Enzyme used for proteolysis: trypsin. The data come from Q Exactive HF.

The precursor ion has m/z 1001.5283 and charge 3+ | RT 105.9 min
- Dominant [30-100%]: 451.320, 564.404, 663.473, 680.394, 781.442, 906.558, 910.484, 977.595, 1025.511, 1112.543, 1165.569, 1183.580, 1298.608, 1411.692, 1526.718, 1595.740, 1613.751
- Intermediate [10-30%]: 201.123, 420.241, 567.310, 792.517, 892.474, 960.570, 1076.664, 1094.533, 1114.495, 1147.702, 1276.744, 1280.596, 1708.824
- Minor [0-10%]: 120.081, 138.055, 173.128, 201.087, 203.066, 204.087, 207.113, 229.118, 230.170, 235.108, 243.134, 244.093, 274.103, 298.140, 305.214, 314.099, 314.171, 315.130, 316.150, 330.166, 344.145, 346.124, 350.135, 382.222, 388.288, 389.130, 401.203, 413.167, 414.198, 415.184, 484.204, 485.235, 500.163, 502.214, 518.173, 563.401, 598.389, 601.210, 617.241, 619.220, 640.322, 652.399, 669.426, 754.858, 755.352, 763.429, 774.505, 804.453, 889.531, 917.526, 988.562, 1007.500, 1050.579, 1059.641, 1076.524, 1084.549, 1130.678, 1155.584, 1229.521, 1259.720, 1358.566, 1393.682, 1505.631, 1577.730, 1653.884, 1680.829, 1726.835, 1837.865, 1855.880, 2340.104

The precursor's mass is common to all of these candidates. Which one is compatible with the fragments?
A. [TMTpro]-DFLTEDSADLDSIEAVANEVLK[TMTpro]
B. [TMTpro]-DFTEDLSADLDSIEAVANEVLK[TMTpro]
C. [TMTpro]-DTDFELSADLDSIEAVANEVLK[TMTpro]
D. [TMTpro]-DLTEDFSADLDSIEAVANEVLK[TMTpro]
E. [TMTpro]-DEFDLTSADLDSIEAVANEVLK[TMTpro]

A, sequence [TMTpro]-DFLTEDSADLDSIEAVANEVLK[TMTpro].

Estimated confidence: confident
Marked peaks: 120.08 is Imm-F, 173.13 is internal-SI-CO, 201.09 is internal-EA, 201.12 is internal-SI, 203.07 is internal-DS, 229.12 is internal-DL, 243.13 is internal-IE, 244.09 is internal-NE, 274.10 is internal-DSA, 298.14 is internal-LDS-H2O, 305.21 is tag ion, 314.17 is internal-IEA, 315.13 is internal-ANE, 316.15 is internal-LDS, 330.17 is internal-SIE, 344.15 is internal-DLD, 346.12 is internal-TED, 389.13 is internal-DSAD, 401.20 is internal-SIEA, 414.20 is internal-VANE, 415.18 is internal-ADLD, 420.24 is b1, 451.32 is y1, 564.40 is y2, 567.31 is b2, 652.40 is a3, 663.47 is y3, 680.39 is b3, 763.43 is b4-H2O, 774.51 is y4-H2O, 781.44 is b4, 792.52 is y4, 889.53 is y5-NH3, 892.47 is b5-H2O, 906.56 is y5, 910.48 is b5, 960.57 is y6-NH3, 977.60 is y6, 1007.50 is b6-H2O, 1025.51 is b6, 1059.64 is y7-NH3, 1076.66 is y7, 1084.55 is a7, 1094.53 is b7-H2O, 1112.54 is b7, 1130.68 is y8-NH3, 1147.70 is y8, 1155.58 is a8, 1165.57 is b8-H2O, 1183.58 is b8, 1259.72 is y9-NH3, 1276.74 is y9, 1280.60 is b9-H2O, 1298.61 is b9, 1393.68 is b10-H2O, 1411.69 is b10, 1526.72 is b11, 1595.74 is b12-H2O, 1613.75 is b12, 1708.82 is b13-H2O, 1726.84 is b13, 1837.87 is b14-H2O, 1855.88 is b14, 2340.10 is b19